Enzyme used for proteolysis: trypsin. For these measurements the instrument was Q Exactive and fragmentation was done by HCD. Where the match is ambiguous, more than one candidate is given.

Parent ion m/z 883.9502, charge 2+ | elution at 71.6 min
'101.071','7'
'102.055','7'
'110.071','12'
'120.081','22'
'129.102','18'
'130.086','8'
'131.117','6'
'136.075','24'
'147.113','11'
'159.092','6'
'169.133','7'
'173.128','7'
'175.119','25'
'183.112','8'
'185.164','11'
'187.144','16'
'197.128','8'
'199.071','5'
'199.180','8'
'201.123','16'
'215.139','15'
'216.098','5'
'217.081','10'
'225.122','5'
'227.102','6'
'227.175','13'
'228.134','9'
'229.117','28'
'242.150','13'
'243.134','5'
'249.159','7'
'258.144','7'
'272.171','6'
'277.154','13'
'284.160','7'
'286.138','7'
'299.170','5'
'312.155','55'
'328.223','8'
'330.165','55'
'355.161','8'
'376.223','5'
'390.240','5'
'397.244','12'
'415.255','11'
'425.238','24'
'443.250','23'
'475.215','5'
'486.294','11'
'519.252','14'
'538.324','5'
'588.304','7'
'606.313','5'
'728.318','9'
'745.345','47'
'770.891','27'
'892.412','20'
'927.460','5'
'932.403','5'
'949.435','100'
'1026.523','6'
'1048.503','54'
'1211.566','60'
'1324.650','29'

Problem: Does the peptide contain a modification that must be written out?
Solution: Negative.

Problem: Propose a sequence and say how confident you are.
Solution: LDTILYVGFPEQSER
Certainty: 0.99

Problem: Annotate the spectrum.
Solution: 101.071 imm. Q | 102.055 imm. E | 120.081 imm. F | 136.075 imm. Y | 175.119 y1 | 187.144 internal TI-CO | 197.128 internal TI-H2O | 199.071 internal DT-H2O | 199.180 internal IL-CO | 201.123 a2 | 215.139 internal TI | 216.098 internal QS | 217.081 internal DT | 227.102 internal PE | 227.175 internal IL | 229.117 b2 | 249.159 internal LY-CO | 277.154 internal LY | 312.155 b3-H2O | 328.223 internal TIL | 330.165 b3 | 355.161 internal PEQ | 376.223 internal LYV | 390.240 internal ILY | 415.255 a4 | 425.238 b4-H2O | 443.250 b4 | 519.252 y4 | 538.324 b5-H2O | 728.318 y6-NH3 | 745.345 y6 | 892.412 y7 | 932.403 y8-NH3 | 949.435 y8 | 1048.503 y9 | 1211.566 y10 | 1324.650 y11